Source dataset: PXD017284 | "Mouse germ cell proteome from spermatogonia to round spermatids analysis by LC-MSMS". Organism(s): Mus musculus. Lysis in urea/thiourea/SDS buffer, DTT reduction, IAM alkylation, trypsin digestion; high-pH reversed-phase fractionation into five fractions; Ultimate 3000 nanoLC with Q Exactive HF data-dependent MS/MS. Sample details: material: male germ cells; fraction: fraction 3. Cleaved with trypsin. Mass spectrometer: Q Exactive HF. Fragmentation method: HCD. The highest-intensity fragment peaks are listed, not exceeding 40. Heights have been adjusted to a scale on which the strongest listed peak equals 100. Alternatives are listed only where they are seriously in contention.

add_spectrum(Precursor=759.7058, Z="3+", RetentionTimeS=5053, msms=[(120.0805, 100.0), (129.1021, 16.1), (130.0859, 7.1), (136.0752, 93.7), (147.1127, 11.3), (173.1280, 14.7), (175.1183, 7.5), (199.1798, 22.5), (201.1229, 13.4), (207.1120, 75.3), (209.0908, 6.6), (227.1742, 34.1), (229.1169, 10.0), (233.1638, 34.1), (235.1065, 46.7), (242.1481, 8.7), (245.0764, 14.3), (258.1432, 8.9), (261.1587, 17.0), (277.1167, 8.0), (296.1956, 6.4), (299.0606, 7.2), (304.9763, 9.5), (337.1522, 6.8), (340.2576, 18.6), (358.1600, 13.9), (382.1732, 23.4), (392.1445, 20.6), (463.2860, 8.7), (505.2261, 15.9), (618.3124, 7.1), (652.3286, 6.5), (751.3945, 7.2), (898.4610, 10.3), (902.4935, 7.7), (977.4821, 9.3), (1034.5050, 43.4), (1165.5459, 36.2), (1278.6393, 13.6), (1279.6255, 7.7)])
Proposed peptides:
1. AYFILDEFLMGGDVQDTSKK: 0.90
Modified residues: none | Formula: C103H157N23O33S | Calculated monoisotopic mass: 2276.1035 Da | Precursor mass error: -3.5 ppm | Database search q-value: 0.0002 | Protein: AP-1 complex subunit sigma-1A (Ap1s1, P61967) | Taxon: Mus musculus | Stretches of unproven order: A1-Y2, I4-F8, G12-D16, T17-K19
Peak identities: F immonium (120.0805), y1-H2O (129.1021), y1-NH3 (130.0859), Y immonium (136.0752), y1 (147.1127), internal IL-CO (199.1798), internal LD-CO (201.1229), a2 (207.1120), internal IL (227.1742), internal LD (229.1169), internal FI-CO (233.1638), b2 (235.1065), internal DE (245.0764), internal FI (261.1587), internal EF (277.1167), internal LDE (358.1600), b3 (382.1732), internal DEF (392.1445), y4 (463.2860), internal LDEF (505.2261), y9 (977.4821), y10 (1034.5050), y11 (1165.5459), y12 (1278.6393)